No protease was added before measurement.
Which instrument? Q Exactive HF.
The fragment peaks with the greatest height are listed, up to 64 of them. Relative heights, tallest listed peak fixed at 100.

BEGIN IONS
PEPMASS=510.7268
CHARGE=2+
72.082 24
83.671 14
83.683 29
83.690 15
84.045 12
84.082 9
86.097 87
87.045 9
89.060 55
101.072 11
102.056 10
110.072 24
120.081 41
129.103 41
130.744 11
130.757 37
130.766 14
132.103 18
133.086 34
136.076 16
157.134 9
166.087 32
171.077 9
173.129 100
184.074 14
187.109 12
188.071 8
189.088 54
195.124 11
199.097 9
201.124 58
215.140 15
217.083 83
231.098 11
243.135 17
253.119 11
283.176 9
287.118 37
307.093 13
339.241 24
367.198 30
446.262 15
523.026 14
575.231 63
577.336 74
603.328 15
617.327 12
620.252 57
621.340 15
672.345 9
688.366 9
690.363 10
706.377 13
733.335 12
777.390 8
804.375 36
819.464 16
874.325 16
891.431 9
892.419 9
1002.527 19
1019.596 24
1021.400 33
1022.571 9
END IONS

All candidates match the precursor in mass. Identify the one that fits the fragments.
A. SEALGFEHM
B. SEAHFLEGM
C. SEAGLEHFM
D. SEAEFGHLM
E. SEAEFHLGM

The answer is A, SEALGFEHM.

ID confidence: 98%
Peak annotations:
86.097 → immonium L/I
217.083 → b2
620.252 → y5
189.088 → a2
120.081 → immonium F
287.118 → y2
804.375 → y7
110.072 → immonium H
84.045 → immonium E-H2O
733.335 → y6
102.056 → immonium E